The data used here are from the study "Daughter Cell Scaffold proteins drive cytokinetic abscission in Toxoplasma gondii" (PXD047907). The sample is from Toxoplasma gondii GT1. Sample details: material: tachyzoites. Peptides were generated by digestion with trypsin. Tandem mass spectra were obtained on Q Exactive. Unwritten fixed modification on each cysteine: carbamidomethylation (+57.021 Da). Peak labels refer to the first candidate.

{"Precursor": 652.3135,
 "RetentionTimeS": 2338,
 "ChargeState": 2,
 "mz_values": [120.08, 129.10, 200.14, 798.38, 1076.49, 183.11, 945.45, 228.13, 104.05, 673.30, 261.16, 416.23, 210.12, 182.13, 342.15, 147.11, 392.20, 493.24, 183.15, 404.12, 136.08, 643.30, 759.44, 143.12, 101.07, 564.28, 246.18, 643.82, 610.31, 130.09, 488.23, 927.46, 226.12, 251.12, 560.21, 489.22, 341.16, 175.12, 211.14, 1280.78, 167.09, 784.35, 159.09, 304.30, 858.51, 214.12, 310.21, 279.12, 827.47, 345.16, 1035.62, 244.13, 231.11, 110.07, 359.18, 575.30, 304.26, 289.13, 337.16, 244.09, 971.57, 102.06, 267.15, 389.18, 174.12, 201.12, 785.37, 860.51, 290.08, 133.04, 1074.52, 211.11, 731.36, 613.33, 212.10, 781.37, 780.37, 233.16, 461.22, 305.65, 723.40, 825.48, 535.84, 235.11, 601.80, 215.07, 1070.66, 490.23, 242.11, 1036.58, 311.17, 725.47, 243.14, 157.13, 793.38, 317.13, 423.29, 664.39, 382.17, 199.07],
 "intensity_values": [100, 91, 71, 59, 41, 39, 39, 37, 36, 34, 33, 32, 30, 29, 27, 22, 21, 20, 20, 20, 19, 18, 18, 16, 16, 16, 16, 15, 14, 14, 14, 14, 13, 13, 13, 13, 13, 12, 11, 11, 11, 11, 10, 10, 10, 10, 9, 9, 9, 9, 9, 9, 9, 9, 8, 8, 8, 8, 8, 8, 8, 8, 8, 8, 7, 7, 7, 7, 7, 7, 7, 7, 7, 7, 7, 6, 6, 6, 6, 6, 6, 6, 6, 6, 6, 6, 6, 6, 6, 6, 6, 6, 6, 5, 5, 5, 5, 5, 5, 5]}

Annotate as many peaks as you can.
147.11 is y1 +K, 261.16 is y2 +N, 392.20 is y3 +M, 493.24 is y4 +T, 564.28 is y5 +A, 798.38 is y7 +FS, 945.45 is y8 +F, 1076.49 is y9 +M, 228.13 is b2 +QV, 359.18 is b3 +M, 129.10 is y1-H2O, 130.09 is y1-NH3, 243.14 is y2-H2O, 244.13 is y2-NH3, 780.37 is y7-H2O, 781.37 is y7-NH3, 210.12 is b2-H2O, 211.11 is b2-NH3, 341.16 is b3-H2O, 342.15 is b3-NH3, 488.23 is b4-H2O, 489.22 is b4-NH3, 793.38 is b7-H2O, 101.07 is a1, 200.14 is a2, 643.30 is parent-H2O 2+, 235.11 is int. FS, 251.12 is int. MF-CO, 279.12 is int. MF, 104.05 is imm(M), 120.08 is imm(F)

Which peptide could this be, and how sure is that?
* QVMFFSATMNK, confident, 99%

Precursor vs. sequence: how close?
Theoretical m/z = 652.3123, thus error = +1.8 ppm.

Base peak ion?
Peak at m/z 120.08, assigned imm(F): the immonium ion of phenylalanine.

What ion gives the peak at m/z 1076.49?
Identity of m/z 1076.49: y9 - the last 9 residues (MFFSATMNK), charge 1+.

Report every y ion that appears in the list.
y1, y2, y3, y4, y5, y7, y8 and y9.